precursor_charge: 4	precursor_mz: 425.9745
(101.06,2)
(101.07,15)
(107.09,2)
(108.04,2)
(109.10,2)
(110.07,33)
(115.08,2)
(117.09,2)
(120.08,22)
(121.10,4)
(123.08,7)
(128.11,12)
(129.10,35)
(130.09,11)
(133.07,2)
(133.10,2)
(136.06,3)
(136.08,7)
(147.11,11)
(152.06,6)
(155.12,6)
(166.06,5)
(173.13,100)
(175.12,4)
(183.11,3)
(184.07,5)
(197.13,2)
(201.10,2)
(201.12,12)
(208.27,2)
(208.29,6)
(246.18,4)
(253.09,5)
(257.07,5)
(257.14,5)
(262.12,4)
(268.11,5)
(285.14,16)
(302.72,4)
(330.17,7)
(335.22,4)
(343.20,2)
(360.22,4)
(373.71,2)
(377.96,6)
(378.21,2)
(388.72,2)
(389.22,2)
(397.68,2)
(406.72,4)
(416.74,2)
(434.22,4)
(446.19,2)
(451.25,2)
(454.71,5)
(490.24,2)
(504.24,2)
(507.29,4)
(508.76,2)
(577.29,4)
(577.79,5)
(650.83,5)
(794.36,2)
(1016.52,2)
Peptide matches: {"TVTVFHDKEHFNVK": 0.99}
Mods: none | Precursor mass error: +0.4 ppm | Explained intensity: 65% | Bond coverage: 9 of 13 | Protein match: Eukaryotic translation initiation factor 4E (NCU02076, Q7SEY8) | Species: Neurospora crassa | Measured neutral mass: 1699.869 Da | Stretches of unproven order: T1-V2, T3-V4, K8-H10
Ion assignments: 110.07 H immonium, 120.08 F immonium, 129.10 y1-H2O, 130.09 y1-NH3, 147.11 y1, 173.13 a2, 183.11 b2-H2O, 201.12 b2, 246.18 y2, 253.09 internal HD, 257.14 internal FH-CO, 262.12 internal FN, 285.14 internal FH, 343.20 y3-NH3, 360.22 y3, 434.22 y10^3, 451.25 y7^2, 507.29 y4, 508.76 y8^2, 577.29 y9^2, 577.79 y9^2+i, 650.83 y10^2, 1016.52 y8

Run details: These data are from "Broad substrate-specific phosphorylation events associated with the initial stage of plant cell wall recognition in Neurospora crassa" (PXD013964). The biological material was derived from Neurospora crassa. Sample details: strain: FGSC 2489; genotype: wild type; medium: Vogel's salts, pre-grown on 2% sucrose; treatment: glucomannodextrins; dose: 2 mM; time: 2 minute; extract: IMAC phosphopeptide enrichment. The proteins were cleaved with trypsin. Instrument of acquisition: Q Exactive.